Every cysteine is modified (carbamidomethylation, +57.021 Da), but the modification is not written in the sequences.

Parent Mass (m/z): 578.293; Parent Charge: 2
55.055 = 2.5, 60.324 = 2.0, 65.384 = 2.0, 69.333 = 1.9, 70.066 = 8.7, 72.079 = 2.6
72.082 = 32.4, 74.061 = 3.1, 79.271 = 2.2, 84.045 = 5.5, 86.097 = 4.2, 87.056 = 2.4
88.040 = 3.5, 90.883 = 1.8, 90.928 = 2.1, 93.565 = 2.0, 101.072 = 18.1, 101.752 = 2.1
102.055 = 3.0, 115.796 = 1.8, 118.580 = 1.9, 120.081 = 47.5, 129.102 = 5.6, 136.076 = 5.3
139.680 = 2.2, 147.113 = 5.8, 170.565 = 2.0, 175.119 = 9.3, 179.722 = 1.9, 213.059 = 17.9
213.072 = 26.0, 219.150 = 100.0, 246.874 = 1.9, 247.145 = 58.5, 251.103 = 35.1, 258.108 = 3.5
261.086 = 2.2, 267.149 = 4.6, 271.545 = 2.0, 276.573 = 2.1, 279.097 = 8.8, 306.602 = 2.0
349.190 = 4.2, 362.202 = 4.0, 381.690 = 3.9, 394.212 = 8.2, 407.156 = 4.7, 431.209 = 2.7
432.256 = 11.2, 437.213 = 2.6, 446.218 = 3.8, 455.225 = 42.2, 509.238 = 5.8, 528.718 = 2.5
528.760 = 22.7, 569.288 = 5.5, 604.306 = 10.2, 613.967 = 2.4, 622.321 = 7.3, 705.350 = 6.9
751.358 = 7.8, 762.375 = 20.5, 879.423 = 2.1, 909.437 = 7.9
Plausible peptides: {"VFFGTGDKER": 0.99}
Formula: C52H78N14O16; Explained intensity: 64%; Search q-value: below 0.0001; Organism: Cryptococcus neoformans
Peak labels:
| m/z | ion |
|---|---|
| 72.082 | imm(V) |
| 74.061 | imm(T) |
| 84.045 | imm(E-H2O) |
| 88.040 | imm(D) |
| 102.055 | imm(E) |
| 120.081 | imm(F) |
| 175.119 | y1 |
| 219.150 | a2 |
| 247.145 | b2 |
| 381.690 | y7^2+ |
| 394.212 | b3 |
| 432.256 | y3 |
| 446.218 | y8-H2O^2+ |
| 455.225 | y8^2+ |
| 528.760 | y9^2+ |
| 569.288 | prec-H2O^2+ |
| 604.306 | y5 |
| 705.350 | y6 |
| 762.375 | y7 |
| 909.437 | y8 |

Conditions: Sample species: Cryptococcus neoformans VNI. Enzymatic digestion was performed using trypsin. Recorded on Q Exactive HF.